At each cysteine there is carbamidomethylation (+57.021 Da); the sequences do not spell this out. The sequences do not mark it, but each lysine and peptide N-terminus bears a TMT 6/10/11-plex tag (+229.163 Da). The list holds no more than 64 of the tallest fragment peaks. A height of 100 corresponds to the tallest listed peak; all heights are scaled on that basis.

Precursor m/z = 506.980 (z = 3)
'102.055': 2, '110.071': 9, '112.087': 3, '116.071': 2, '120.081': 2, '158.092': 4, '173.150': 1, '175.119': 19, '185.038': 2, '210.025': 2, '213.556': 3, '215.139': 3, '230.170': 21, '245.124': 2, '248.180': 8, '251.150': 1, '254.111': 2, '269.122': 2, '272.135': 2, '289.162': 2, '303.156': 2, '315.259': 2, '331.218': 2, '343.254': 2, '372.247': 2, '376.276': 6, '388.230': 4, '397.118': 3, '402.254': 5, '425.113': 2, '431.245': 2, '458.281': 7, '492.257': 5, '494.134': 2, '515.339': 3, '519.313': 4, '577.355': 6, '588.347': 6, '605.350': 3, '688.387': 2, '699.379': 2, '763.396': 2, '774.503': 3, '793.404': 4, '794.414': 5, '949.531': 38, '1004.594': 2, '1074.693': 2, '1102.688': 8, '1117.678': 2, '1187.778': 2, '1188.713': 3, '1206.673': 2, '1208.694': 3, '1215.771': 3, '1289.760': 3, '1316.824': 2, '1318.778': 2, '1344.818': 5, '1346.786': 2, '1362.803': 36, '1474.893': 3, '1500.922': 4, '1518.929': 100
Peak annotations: 102.055 (imm(E)), 112.087 (imm(R-NH3)), 158.092 (y1-NH3), 175.119 (y1), 230.170 (cleaved tag), 331.218 (b1), 402.254 (b2), 515.339 (b3), 774.503 (y4), 1004.594 (y6), 1074.693 (a6), 1102.688 (b6), 1117.678 (y7), 1187.778 (a7), 1188.713 (y8), 1215.771 (b7), 1316.824 (a8), 1344.818 (b8), 1518.929 (p)
Ranking:
1. TAITEKLER (confidence 0.90)
Modified residues: only the fixed ones; Calculated mass: 1517.9183 Da; Explained intensity: 48%; Bond coverage: 7 of 8; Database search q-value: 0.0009; Protein match: Utrophin (UTRN, P46939); Residues: 2304-2312; Protein's organism: Homo sapiens

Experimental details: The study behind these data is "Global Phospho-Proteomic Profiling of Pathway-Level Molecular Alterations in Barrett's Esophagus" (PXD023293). The sample is from Homo sapiens. Experimental condition: material: esophageal biopsy; multiplexed: Barrett's esophagus, paired adjacent normal and non-Barrett's control biopsies. Digestion was done with trypsin. Mass spectrometer used: Q Exactive HF-X. Multiply charged fragments may be listed at their singly charged m/z, since the data were charge-deconvoluted.